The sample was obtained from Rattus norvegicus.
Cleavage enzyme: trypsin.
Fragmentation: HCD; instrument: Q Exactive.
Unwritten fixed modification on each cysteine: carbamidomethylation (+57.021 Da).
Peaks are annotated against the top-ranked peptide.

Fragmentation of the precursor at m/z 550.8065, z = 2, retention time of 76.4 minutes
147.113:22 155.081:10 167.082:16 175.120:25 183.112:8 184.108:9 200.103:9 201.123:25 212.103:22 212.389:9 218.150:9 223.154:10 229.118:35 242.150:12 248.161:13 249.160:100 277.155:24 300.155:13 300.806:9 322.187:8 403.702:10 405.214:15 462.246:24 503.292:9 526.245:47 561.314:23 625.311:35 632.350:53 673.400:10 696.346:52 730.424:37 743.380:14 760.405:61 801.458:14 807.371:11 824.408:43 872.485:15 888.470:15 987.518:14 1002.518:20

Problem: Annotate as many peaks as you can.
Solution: y7 at 730.424; b2 at 229.118; y1 at 175.120; a2 at 201.123; y9 at 872.485; y8 at 801.458; y10 at 987.518; b3 at 300.155; y6 at 673.400; int(AAG) at 200.103; y4 at 503.292

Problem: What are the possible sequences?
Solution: LDAAGGLQSLR [confident, 99%]
Likely interfering peptide: YLQAVGM(ox)FR [z=2] - b2 at 277.155; y2 at 322.187; b3 at 405.214; y4 at 526.245; y5 at 625.311; y6 at 696.346; y7 at 824.408